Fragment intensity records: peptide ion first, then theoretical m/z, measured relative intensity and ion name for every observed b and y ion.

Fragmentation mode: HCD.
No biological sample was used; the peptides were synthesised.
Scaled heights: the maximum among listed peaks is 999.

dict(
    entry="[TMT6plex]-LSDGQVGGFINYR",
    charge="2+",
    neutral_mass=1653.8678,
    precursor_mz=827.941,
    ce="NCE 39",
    mz_values=[175.119, 338.182, 343.254, 430.286, 452.225, 545.313, 565.309, 602.335, 712.378, 730.393, 769.399, 826.421, 829.462, 886.483, 925.489, 943.505, 1053.548, 1090.573, 1110.569, 1203.657, 1225.596, 1312.628, 1317.700, 1480.763],
    intensity_values=[410, 100, 410, 190, 60, 779, 70, 120, 70, 470, 40, 210, 180, 80, 130, 340, 40, 210, 999, 70, 110, 290, 70, 100],
    assignment=["y(1)", "y(2)", "b(1)", "b(2)", "y(3)", "b(3)", "y(4)", "b(4)", "y(5)", "b(5)", "y(6)", "y(7)", "b(6)", "b(7)", "y(8)", "b(8)", "y(9)", "b(9)", "y(10)", "b(10)", "y(11)", "y(12)", "b(11)", "b(12)"]
)

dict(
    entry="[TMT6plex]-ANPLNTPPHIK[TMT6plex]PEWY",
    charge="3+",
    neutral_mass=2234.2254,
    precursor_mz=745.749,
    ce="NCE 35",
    mz_values=[182.081, 301.207, 368.160, 415.250, 512.303, 586.325, 594.256, 601.332, 625.387, 642.867, 649.858, 698.385, 739.430, 821.496, 840.478, 910.998, 951.514, 1064.598, 1201.657, 1298.709, 1395.762],
    intensity_values=[30, 110, 80, 999, 80, 110, 140, 110, 420, 40, 110, 300, 569, 70, 350, 20, 270, 120, 80, 110, 40],
    assignment=["y(1)", "b(1)", "y(2)", "b(2)", "b(3)", "b(9)²⁺", "y(4)", "y(7)²⁺", "b(4)", "b(10)²⁺", "y(8)²⁺", "y(9)²⁺", "b(5)", "b(11)²⁺", "b(6)", "y(13)²⁺", "y(5)", "y(6)", "y(7)", "y(8)", "y(9)"]
)

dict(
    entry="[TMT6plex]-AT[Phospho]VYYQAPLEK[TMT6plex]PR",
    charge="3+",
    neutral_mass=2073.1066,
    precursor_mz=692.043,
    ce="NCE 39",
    mz_values=[175.119, 272.172, 301.207, 315.218, 379.740, 436.282, 482.221, 484.808, 520.327, 581.290, 584.356, 629.430, 665.888, 744.353, 747.419, 758.472, 796.954, 871.556, 901.978, 907.416, 968.609, 1039.646, 1167.705, 1330.768, 1493.831],
    intensity_values=[280, 390, 410, 280, 40, 20, 120, 739, 250, 120, 120, 220, 150, 340, 160, 100, 100, 90, 50, 80, 999, 330, 150, 130, 60],
    assignment=["y(1)", "y(2)", "b(1)", "y(3)²⁺", "y(4)²⁺", "y(5)²⁺", "b(2)", "y(6)²⁺", "y(7)²⁺", "b(3)", "y(8)²⁺", "y(3)", "y(9)²⁺", "b(4)", "y(10)²⁺", "y(4)", "y(11)²⁺", "y(5)", "b(11)²⁺", "b(5)", "y(6)", "y(7)", "y(8)", "y(9)", "y(10)"]
)

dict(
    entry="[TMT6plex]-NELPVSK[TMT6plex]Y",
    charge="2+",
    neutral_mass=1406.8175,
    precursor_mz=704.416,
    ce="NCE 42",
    mz_values=[344.213, 473.256, 539.339, 586.340, 626.371, 683.393, 725.440, 782.461, 822.492, 869.493, 935.576, 1064.619],
    intensity_values=[290, 999, 100, 430, 250, 90, 70, 90, 509, 40, 80, 20],
    assignment=["b(1)", "b(2)", "y(2)", "b(3)", "y(3)", "b(4)", "y(4)", "b(5)", "y(5)", "b(6)", "y(6)", "y(7)"]
)

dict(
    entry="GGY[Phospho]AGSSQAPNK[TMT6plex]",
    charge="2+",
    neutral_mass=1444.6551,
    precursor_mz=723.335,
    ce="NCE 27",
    mz_values=[358.080, 376.276, 429.117, 486.138, 490.319, 544.799, 573.170, 587.371, 658.409, 660.203, 786.467, 788.261, 859.298, 873.499, 960.531, 1017.553, 1088.590],
    intensity_values=[170, 70, 180, 70, 30, 60, 90, 999, 360, 40, 130, 80, 280, 150, 60, 160, 70],
    assignment=["b(3)", "y(1)", "b(4)", "b(5)", "y(2)", "y(9)²⁺", "b(6)", "y(3)", "y(4)", "b(7)", "y(5)", "b(8)", "b(9)", "y(6)", "y(7)", "y(8)", "y(9)"]
)

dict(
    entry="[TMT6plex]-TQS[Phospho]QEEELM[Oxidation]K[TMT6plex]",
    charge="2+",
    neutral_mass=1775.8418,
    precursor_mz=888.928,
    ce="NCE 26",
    mz_values=[331.218, 376.276, 459.276, 523.311, 636.395, 765.438, 883.376, 894.480, 1012.419, 1023.523, 1141.461, 1151.582, 1254.545],
    intensity_values=[709, 999, 659, 390, 420, 350, 290, 330, 190, 230, 230, 320, 240],
    assignment=["b(1)", "y(1)", "b(2)", "y(2)", "y(3)", "y(4)", "b(5)", "y(5)", "b(6)", "y(6)", "b(7)", "y(7)", "b(8)"]
)

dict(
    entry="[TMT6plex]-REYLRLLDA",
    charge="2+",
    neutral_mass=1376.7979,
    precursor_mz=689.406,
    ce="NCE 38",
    mz_values=[205.082, 318.166, 386.271, 474.285, 515.314, 530.827, 587.369, 644.882, 700.435, 791.461, 863.499, 992.541],
    intensity_values=[40, 10, 80, 190, 30, 60, 130, 999, 20, 20, 50, 70],
    assignment=["y(2)", "y(3)", "b(1)", "b(5)²⁺", "b(2)", "b(6)²⁺", "b(7)²⁺", "b(8)²⁺", "y(6)", "b(4)", "y(7)", "y(8)"]
)

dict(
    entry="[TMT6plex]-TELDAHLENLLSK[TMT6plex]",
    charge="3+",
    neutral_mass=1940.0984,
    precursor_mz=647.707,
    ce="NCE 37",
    mz_values=[331.218, 376.276, 448.737, 460.260, 463.308, 505.279, 569.801, 573.345, 576.392, 591.856, 626.822, 683.364, 688.371, 689.476, 759.409, 803.519, 896.468, 932.561, 1009.552, 1045.646],
    intensity_values=[30, 200, 789, 70, 669, 190, 290, 50, 579, 20, 360, 130, 709, 140, 999, 260, 120, 240, 10, 100],
    assignment=["b(1)", "y(1)", "b(6)²⁺", "b(2)", "y(2)", "b(7)²⁺", "b(8)²⁺", "b(3)", "y(3)", "y(8)²⁺", "b(9)²⁺", "b(10)²⁺", "b(4)", "y(4)", "b(5)", "y(5)", "b(6)", "y(6)", "b(7)", "y(7)"]
)

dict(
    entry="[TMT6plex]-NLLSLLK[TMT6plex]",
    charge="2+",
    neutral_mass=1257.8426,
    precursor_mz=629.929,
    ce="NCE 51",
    mz_values=[344.213, 376.276, 457.297, 489.360, 570.381, 602.444, 657.413, 689.476, 770.497],
    intensity_values=[999, 230, 410, 110, 200, 30, 150, 40, 10],
    assignment=["b(1)", "y(1)", "b(2)", "y(2)", "b(3)", "y(3)", "b(4)", "y(4)", "b(5)"]
)